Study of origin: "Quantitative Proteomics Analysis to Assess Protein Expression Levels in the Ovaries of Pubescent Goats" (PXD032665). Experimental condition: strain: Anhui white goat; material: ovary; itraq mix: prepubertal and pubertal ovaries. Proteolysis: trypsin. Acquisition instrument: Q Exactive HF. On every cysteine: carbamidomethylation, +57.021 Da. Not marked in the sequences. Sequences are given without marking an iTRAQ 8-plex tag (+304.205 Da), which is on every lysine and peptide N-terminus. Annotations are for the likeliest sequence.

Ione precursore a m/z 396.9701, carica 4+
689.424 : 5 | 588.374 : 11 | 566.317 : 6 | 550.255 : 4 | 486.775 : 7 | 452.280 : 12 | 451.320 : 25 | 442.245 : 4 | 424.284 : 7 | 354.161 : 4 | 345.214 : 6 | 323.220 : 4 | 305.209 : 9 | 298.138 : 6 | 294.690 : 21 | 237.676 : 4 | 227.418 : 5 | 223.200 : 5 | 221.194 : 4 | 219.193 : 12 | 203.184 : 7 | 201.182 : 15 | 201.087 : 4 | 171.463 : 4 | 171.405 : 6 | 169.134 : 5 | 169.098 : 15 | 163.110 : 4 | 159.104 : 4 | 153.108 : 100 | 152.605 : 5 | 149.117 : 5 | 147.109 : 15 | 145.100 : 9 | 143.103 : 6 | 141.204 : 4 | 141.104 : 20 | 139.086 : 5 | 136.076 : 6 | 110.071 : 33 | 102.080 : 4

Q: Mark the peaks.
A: 451.320: y1 | 588.374: y2 | 294.690: y2^2 | 689.424: y3 | 345.214: y3^2 | 452.280: b1 | 424.284: a1 | 298.138: int(PAE) | 110.071: H immonium | 305.209: whole tag

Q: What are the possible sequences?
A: FPAEM(+15.99)THK, probability 95%